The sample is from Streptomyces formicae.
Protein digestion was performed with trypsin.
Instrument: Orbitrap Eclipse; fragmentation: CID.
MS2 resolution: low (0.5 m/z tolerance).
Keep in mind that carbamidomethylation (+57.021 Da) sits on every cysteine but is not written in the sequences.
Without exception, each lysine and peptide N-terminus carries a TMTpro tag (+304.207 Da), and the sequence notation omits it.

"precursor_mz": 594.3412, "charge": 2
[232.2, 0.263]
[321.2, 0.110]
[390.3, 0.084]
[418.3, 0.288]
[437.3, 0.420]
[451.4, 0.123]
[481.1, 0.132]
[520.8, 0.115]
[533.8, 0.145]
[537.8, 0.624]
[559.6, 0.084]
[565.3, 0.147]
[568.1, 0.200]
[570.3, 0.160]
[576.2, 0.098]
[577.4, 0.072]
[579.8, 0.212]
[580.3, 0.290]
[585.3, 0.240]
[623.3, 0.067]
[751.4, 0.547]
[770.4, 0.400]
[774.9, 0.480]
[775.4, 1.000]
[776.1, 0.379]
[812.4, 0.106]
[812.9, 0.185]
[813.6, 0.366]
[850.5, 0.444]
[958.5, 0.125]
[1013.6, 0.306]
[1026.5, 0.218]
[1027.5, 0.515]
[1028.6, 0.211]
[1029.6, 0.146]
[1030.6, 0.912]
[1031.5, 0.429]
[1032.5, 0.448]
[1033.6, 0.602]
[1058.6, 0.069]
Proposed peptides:
1. IFGEVYR, high
Mods: only the fixed ones
Elemental formula: C50[13C]7H87N11[15N]2O14
Theoretical neutral mass: 1186.6671 Da
Error: +0.6 ppm
Explained intensity: 26%
Backbone bonds with an ion: 5 of 6
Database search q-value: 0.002
Protein match: Tellurium resistance protein TerD (KY5_2443c, A0A291Q6W0)
Residues: 155-161
Termini: one end was not made by the enzyme
Stretches of unproven order: G3-E4
Assigned peaks: 437.3 (y3); 623.3 (y5); 770.4 (y6); 418.3 (b1); 565.3 (b2); 751.4 (b4); 850.5 (b5); 1013.6 (b6); 321.2 (y2-17); 390.3 (a1); 585.3 (precursor-18^2)